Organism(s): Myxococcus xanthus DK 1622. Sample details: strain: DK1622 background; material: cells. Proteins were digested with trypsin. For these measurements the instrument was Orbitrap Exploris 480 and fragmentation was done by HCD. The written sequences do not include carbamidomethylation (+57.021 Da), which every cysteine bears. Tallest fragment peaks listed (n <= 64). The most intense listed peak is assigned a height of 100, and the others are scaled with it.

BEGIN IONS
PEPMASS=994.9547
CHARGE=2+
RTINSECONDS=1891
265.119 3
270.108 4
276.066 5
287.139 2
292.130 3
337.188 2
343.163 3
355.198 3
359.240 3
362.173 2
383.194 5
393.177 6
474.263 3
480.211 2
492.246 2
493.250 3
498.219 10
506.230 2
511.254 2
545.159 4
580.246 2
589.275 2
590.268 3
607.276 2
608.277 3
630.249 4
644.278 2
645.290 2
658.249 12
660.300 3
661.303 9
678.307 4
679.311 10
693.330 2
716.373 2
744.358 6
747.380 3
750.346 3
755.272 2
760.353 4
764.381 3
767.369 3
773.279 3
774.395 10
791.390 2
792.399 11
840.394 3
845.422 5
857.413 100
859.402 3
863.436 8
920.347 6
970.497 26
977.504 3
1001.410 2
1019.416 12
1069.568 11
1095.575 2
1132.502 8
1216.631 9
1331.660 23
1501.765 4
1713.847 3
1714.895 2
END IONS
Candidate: CDPDGIDFVIPGNDDAIR (prob. 99%)
Modifications: only the fixed ones
Elemental formula: C84H129N23O31S
Cleavages seen: 10 of 17
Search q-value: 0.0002
Protein match: Small ribosomal subunit protein uS2 (rpsB, Q1D1H9)
Precursor neutral mass: 1987.895 Da
Cleavage: one end was not made by the enzyme
Fragment ions: y3+ at 359.24 | y4+ at 474.26 | y7+ at 760.35 | y8+ at 857.41 | y9+ at 970.50 | y10+ at 1069.57 | y11+ at 1216.63 | y12+ at 1331.66 | y14+ at 1501.77 | y16+ at 1713.85 | b2+ at 276.07 | b6+ at 658.25 | b7+ at 773.28 | b8+ at 920.35 | b9+ at 1019.42 | b10+ at 1132.50 | b7-H2O+ at 755.27 | b9-H2O+ at 1001.41 | internal-PDG at 270.11 | internal-DFV at 362.17 | internal-PDGI at 383.19 | internal-PDGID at 498.22 | internal-PDGIDF at 645.29